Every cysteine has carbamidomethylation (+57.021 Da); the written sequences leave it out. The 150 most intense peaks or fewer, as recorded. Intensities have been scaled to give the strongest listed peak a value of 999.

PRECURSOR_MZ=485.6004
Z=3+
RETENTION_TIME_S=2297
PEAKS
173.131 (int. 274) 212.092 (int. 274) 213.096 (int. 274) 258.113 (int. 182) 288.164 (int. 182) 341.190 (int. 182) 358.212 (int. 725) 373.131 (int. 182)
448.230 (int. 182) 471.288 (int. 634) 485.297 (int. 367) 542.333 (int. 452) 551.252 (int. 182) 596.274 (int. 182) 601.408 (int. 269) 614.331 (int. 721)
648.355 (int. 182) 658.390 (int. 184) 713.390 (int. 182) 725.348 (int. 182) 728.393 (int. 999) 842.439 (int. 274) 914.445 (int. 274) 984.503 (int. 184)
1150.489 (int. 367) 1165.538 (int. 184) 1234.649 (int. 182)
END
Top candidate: KLQDEIDAALPNK (90%)
Share of listed intensity explained: 43%; Protein: Cytochrome P450 3A13 (Cyp3a13, Q64464); Protein's organism: Mus musculus
Matched peaks: y3 at 358.212, y4 at 471.288, y5 at 542.333, y7 at 728.393, b7 at 842.439, b9 at 984.503, y3-NH3 at 341.190, b8-H2O++ at 448.230

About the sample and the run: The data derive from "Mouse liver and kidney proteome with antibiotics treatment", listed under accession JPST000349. The biological material was derived from Mus musculus. The peptides come from proteins digested with trypsin. What were the spectra measured on? TripleTOF 5600.